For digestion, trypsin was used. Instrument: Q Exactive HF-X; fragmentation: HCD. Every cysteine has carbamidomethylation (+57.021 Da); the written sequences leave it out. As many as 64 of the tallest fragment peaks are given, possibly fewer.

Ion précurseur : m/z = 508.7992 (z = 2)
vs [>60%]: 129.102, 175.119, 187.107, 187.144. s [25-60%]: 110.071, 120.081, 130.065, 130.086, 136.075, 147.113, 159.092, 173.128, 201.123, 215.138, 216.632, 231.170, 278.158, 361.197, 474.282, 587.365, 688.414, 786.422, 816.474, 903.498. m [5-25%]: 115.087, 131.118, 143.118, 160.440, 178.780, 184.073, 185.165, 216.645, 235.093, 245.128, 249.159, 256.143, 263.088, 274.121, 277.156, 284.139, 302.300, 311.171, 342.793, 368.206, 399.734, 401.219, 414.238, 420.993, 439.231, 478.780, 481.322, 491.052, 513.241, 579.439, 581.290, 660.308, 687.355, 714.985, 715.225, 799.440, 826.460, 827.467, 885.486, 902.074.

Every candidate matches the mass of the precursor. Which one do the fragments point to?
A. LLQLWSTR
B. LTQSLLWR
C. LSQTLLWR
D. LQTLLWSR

The answer is C. b and y ions matched in the spectrum: 2 for A, 6 for B, 8 for C and 2 for D.

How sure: 99%
Fragment ions:
175.12: y(1)
361.20: y(2)
474.28: y(3)
587.37: y(4)
688.41: y(5)
816.47: y(6)
903.50: y(7)
201.12: b(2)
799.44: y(6)-NH3
399.73: y(6)-H2O(2+)
885.49: y(7)-H2O
311.17: b(3)-H2O
173.13: a(2)
159.09: imm W